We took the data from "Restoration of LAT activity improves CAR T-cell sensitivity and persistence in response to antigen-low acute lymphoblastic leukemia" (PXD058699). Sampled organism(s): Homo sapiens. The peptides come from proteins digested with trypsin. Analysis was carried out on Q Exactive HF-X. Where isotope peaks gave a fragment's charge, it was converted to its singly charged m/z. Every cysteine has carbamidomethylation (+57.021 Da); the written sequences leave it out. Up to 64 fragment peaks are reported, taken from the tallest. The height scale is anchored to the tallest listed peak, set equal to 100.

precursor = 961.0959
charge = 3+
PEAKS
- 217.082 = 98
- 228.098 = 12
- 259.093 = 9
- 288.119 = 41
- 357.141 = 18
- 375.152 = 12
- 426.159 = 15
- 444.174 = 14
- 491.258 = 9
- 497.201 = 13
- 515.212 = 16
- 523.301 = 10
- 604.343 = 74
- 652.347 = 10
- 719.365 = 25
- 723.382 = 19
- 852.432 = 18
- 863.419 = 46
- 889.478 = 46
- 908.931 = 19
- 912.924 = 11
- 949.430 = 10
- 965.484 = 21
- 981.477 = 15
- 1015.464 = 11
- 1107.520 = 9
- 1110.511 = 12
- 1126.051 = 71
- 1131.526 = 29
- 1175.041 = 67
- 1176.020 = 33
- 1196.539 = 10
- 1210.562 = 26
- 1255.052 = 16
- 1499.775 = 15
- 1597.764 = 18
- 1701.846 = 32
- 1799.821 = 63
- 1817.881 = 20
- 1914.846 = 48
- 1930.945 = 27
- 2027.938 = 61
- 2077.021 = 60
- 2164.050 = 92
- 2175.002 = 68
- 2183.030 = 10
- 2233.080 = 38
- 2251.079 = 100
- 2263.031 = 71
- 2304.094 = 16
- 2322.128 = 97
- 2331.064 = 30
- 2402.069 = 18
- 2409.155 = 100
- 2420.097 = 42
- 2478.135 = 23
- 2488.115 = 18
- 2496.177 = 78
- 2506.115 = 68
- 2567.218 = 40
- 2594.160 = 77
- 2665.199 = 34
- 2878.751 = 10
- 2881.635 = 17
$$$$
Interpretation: TDASSASSFLDS(+79.97)DELERTGIDLGTTGR
Assignment confidence: 55%
Also possible: TDASSASSFLDSDELERT(+79.97)GIDLGTTGR - 40%
Localization is not certain.
From protein: RNA-binding protein 39 (RBM39, Q14498)
Location: 330-356
Precursor neutral mass: 2880.266 Da
Identified fragments (first sequence): 217.082 is b2, 288.119 is b3, 357.141 is b4-H2O, 375.152 is b4, 444.174 is b5-H2O, 491.258 is y5, 515.212 is b6-H2O, 604.343 is y6, 719.365 is y7, 889.478 is y9, 908.931 is y17-H3PO4^2, 949.430 is b10-H2O, 965.484 is y18-H3PO4^2, 1126.051 is y21-H3PO4^2, 1131.526 is y20^2, 1175.041 is y21^2, 1210.562 is y22^2, 1499.775 is y14-H2O, 1701.846 is y16-H3PO4, 1799.821 is y16, 1914.846 is y17, 2027.938 is y18, 2077.021 is y19-H3PO4, 2164.050 is y20-H3PO4, 2175.002 is y19, 2251.079 is y21-H3PO4, 2322.128 is y22-H3PO4, 2331.064 is y21-H2O, 2402.069 is y22-H2O, 2409.155 is y23-H3PO4, 2420.097 is y22, 2496.177 is y24-H3PO4, 2567.218 is y25-H3PO4, 2594.160 is y24, 2665.199 is y25